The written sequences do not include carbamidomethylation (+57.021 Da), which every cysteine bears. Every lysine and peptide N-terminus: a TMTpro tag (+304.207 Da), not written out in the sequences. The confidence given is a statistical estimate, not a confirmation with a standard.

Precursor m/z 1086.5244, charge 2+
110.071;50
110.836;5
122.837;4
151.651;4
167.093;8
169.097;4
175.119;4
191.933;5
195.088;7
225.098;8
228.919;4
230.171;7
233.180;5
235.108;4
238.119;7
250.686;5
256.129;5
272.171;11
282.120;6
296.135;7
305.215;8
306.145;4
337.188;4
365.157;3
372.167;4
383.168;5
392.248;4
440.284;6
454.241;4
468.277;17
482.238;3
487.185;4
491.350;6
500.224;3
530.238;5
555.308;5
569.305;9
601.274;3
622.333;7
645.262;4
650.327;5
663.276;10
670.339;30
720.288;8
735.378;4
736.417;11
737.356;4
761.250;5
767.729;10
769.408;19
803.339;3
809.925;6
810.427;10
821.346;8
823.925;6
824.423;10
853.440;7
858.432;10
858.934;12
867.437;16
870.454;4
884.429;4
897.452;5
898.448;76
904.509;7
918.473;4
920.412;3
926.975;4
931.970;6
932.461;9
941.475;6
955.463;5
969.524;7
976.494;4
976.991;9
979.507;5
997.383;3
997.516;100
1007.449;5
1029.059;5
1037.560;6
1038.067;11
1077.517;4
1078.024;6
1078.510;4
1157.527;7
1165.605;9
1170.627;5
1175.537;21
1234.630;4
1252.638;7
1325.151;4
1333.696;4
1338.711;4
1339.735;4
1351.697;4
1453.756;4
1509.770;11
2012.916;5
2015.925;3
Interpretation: YSDVEVPASVTGHSFASD (0.99)
PTMs: only the fixed ones; Backbone bonds with an ion: 14 of 17; Source protein: Alpha-adducin (Add1, Q9QYC0); Protein positions: 407-424; Cleavage: one end was not made by the enzyme; Residues the ladder does not order: P7-A8, F15-A16, S17-D18
Fragment matches:
663.276  y6
720.288  y7
821.346  y8
920.412  y9
1007.449  y10
1175.537  y12
468.277  b1
555.308  b2
670.339  b3
769.408  b4
898.448  b5
997.516  b6
1165.605  b8
1252.638  b9
1351.697  b10
1509.770  b12
823.925  b13++
867.437  b14++
976.494  b16++
645.262  y6-H2O
803.339  y8-H2O
1157.527  y12-H2O
979.507  b6-H2O
1234.630  b9-H2O
1333.696  b10-H2O
858.432  b14-H2O++
931.970  b15-H2O++
440.284  a1
870.454  a5
969.524  a6
1077.517  prec-H2O++
1078.024  prec-NH3++
167.093  internal-GH-CO
169.097  internal-PA
195.088  internal-GH
225.098  internal-HS
235.108  internal-SF
238.119  internal-PAS-H2O
256.129  internal-PAS
282.120  internal-GHS
296.135  internal-TGH
306.145  internal-SFA
372.167  internal-HSF
383.168  internal-TGHS
110.071  imm H
305.215  intact tag
824.423  b13++ 13C
858.934  b14-H2O++ 13C
976.991  b16++ 13C

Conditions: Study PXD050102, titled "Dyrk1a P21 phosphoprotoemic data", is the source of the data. The sample is from Mus musculus. Cleavage enzyme: trypsin. MS/MS on Orbitrap Fusion, fragmentation by HCD.